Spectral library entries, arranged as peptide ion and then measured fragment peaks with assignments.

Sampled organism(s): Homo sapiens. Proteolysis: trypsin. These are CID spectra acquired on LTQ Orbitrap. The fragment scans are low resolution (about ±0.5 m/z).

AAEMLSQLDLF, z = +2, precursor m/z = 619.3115
[199.21, 0.07]
[201.06, 0.07]
[227.18, 0.07]
[507.01, 0.07]
[516.25, 0.67] "b5"
[541.03, 0.07]
[549.76, 0.07]
[565.23, 0.10]
[572.92, 0.08]
[582.03, 0.06]
[583.09, 0.15]
[583.85, 0.12]
[589.87, 0.16]
[590.72, 0.08]
[595.13, 0.06]
[600.70, 0.19]
[601.41, 0.13]
[603.45, 0.07] "b6"
[606.40, 0.23]
[607.24, 0.10]
[610.00, 0.23]
[630.05, 0.09]
[635.33, 0.13] "y5"
[659.81, 0.11]
[667.16, 0.11]
[716.58, 0.08]
[722.25, 0.67] "y6"
[731.31, 0.10] "b7"
[751.12, 0.07]
[791.75, 0.13]
[815.97, 1.00]
[817.18, 0.08]
[823.79, 0.07]
[844.36, 0.12] "b8"
[845.38, 0.10]
[854.81, 0.10]
[872.66, 0.07]
[958.84, 0.08]
[959.75, 0.11]
[1072.44, 0.41] "b10"
Estimated probability: 99%

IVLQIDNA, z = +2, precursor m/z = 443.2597
[146.11, 0.03]
[159.11, 0.04]
[186.99, 0.06] "y2-NH3"
[188.08, 0.11]
[190.99, 0.11]
[205.03, 0.11]
[218.95, 0.21]
[302.16, 0.03]
[319.13, 0.13] "y3"
[333.92, 1.00]
[334.90, 0.03]
[385.82, 0.03]
[398.84, 0.04]
[414.05, 0.04] "y4-H2O"
[420.11, 0.04]
[420.94, 0.05]
[425.52, 0.21]
[428.64, 0.05]
[432.16, 0.08] "y4"
[433.59, 0.06]
[434.41, 0.11] "precursor-H2O++"
[454.25, 0.08] "b4"
[478.27, 0.03]
[487.46, 0.04]
[560.33, 0.04] "y5"
[567.20, 0.11] "b5"
[586.33, 0.03]
[600.39, 0.08]
[611.50, 0.08]
[625.24, 0.03]
[665.89, 0.06]
[666.59, 0.56]
[667.52, 0.18]
[673.24, 0.05] "y6"
[682.35, 0.40] "b6"
[699.42, 0.12]
[717.86, 0.04]
[742.48, 0.03]
[796.39, 0.06] "b7"
[797.23, 0.05]
Estimated probability: 99%